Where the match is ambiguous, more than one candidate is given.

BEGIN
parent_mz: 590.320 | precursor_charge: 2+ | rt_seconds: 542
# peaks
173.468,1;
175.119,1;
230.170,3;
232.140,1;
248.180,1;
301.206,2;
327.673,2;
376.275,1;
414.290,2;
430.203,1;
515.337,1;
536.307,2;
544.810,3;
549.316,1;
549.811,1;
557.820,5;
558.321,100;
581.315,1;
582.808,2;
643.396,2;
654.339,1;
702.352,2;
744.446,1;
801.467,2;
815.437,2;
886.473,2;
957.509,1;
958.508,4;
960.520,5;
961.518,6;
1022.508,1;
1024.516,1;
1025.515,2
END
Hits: {"[TMT6plex]-ALTQTGM[Oxidation]GR": 0.90}
Molecular formula: C45[13C]4H87N14[15N]O16S
Theoretical neutral mass: 1178.6280 Da
Protein: Acyl-CoA dehydrogenase-like protein (CTHT_0063350, G0SED4)
Protein's organism: Chaetomium thermophilum
Marked peaks: 175.119 (y1), 232.140 (y2), 301.206 (b1), 414.290 (b2), 515.337 (b3), 643.396 (b4), 744.446 (b5), 801.467 (b6), 702.352 (y7-CH4SO), 815.437 (y8-CH4SO), 558.321 (precursor-CH4SO(2+)), 581.315 (precursor-H2O(2+)), 230.170 (whole tag)

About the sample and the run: Sample: Thermochaetoides thermophila. Conditions of this sample: strain: CGMCC 3.17990; material: mycelium; medium: CCM medium; time: 3 days growth; temperature: 30, 50 and 55 °C mixed in one TMT set; fraction: 4. The proteins underwent trypsin digestion. Fragmentation by HCD; spectra measured on Q Exactive Plus.